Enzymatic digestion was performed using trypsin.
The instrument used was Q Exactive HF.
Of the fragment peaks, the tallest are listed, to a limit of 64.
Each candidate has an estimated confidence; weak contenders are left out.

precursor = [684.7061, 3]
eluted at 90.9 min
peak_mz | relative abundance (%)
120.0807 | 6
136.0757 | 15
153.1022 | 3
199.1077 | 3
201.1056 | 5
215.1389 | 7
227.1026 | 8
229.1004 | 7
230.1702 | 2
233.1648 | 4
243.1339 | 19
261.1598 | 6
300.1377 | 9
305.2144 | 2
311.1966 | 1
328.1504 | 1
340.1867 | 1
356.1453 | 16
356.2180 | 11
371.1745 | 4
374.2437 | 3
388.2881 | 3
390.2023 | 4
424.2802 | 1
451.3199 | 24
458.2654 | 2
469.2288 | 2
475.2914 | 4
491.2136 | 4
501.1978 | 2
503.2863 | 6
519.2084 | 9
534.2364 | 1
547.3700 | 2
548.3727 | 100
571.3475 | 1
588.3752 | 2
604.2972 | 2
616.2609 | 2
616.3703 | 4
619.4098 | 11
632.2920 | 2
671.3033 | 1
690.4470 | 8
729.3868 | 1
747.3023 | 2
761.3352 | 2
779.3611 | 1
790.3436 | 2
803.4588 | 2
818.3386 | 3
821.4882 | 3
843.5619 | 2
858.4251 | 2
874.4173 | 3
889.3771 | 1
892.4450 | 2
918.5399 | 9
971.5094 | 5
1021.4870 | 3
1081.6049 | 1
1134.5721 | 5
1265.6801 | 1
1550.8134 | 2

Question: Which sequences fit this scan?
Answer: LELFLPEEYPMAAPK(+304.21)
Estimated probability: 99%

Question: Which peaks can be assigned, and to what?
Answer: 120.0807 imm F, 136.0757 imm Y, 199.1077 internal-PE-CO, 201.1056 internal-PM-CO, 215.1389 a2, 227.1026 internal-PE, 229.1004 internal-PM, 233.1648 internal-LF-CO, 243.1339 b2, 261.1598 internal-LF, 300.1377 internal-PMA, 305.2144 intact tag, 340.1867 internal-LPE, 356.1453 internal-PEE, 356.2180 b3, 371.1745 internal-PMAA, 374.2437 internal-LFL, 390.2023 internal-ELF, 451.3199 y1, 469.2288 internal-LPEE, 475.2914 a4, 503.2863 b4, 519.2084 internal-PEEY, 548.3727 y2, 588.3752 a5, 616.2609 internal-PEEYP, 616.3703 b5, 619.4098 y3, 690.4470 y4, 747.3023 internal-PEEYPM, 821.4882 y5, 918.5399 y6, 971.5094 b8, 1081.6049 y7, 1134.5721 b9

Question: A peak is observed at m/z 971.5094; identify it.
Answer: What appears at m/z 971.5094 is b8, namely the first 8 residues (LELFLPEE), charge 1+.